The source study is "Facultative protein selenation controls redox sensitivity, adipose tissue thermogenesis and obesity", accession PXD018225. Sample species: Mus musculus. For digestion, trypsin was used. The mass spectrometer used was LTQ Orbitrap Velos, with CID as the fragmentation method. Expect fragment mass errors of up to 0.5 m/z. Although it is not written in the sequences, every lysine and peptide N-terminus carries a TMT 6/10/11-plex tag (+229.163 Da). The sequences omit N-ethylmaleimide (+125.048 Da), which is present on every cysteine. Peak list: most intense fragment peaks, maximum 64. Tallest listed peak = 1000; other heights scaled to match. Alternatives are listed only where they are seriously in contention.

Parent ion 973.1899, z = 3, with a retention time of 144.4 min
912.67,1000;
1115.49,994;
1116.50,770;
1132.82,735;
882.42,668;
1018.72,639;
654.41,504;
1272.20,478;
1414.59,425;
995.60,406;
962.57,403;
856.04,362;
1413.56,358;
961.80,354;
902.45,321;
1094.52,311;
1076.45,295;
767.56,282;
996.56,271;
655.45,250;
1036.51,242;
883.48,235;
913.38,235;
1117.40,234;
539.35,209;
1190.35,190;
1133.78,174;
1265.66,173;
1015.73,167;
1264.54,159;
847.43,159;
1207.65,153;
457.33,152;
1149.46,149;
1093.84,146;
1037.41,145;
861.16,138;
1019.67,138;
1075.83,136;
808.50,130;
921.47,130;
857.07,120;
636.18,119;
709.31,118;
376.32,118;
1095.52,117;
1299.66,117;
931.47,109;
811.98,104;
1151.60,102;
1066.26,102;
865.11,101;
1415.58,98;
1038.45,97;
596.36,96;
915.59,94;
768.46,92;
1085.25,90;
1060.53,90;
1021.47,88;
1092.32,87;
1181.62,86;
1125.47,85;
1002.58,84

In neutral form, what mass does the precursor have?
Neutral mass = 3 × (m/z − 1.00728) = 2916.548 Da.

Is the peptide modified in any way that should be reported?
No, none.

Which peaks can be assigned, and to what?
912.67 b14^2, 1115.49 b7, 1116.50 b7+i, 1132.82 b18^2, 882.42 y5, 1018.72 b16^2, 654.41 y3, 995.60 y6, 856.04 b13^2, 1413.56 b10, 961.80 b15^2, 902.45 y14^2, 1094.52 y7, 1076.45 b17^2 or y7-H2O, 767.56 y4, 996.56 y6+i, 655.45 y3+i, 883.48 y5+i, 539.35 y2, 1190.35 b19^2, 1207.65 y8, 457.33 b2, 376.32 y1, 1095.52 y7+i, 1299.66 b9, 768.46 y4+i, 1002.58 b6

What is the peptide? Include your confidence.
VQPGCYLPSNPEAIVLDIDYK
Assignment confidence: 0.99
Close rivals: -

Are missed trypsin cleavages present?
It has none.